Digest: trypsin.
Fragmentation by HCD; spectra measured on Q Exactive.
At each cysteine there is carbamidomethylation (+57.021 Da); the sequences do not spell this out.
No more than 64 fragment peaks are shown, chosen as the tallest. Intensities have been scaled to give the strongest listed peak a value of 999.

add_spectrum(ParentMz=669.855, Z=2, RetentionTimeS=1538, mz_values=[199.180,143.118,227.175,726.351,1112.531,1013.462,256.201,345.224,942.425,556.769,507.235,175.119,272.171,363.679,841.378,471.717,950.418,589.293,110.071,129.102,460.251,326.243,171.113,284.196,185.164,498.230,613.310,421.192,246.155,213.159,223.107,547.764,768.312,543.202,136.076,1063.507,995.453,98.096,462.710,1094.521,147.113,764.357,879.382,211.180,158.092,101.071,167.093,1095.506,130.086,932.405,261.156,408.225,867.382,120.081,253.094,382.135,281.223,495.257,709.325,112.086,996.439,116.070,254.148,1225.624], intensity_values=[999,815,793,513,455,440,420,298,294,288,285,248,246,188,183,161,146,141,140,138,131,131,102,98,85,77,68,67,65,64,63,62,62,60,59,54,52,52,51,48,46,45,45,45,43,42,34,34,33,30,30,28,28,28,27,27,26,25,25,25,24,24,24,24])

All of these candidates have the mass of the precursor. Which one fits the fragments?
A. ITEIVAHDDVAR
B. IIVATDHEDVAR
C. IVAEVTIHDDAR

The answer is B. Per candidate, the matched b and y ions number 6 for A, 19 for B and 8 for C.

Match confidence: 99%
Marked peaks: 110.071 [Imm-H], 112.086 [Imm-R-NH3], 143.118 [internal VA-CO], 158.092 [y1-NH3], 171.113 [internal VA], 175.119 [y1], 185.164 [internal IV-CO], 199.180 [a2], 213.159 [internal IV], 227.175 [b2], 246.155 [y2], 253.094 [internal DH], 284.196 [internal IVA], 326.243 [b3], 345.224 [y3], 363.679 [y6++], 382.135 [internal DHE], 421.192 [y7++], 460.251 [y4], 462.710 [y8-H2O++], 471.717 [y8++], 498.230 [y9-H2O++], 507.235 [y9++], 547.764 [y10-H2O++], 556.769 [y10++], 589.293 [y5], 613.310 [y11++], 709.325 [y6-NH3], 726.351 [y6], 841.378 [y7], 942.425 [y8], 995.453 [y9-H2O], 996.439 [y9-NH3], 1013.462 [y9], 1094.521 [y10-H2O], 1095.506 [y10-NH3], 1112.531 [y10], 1225.624 [y11]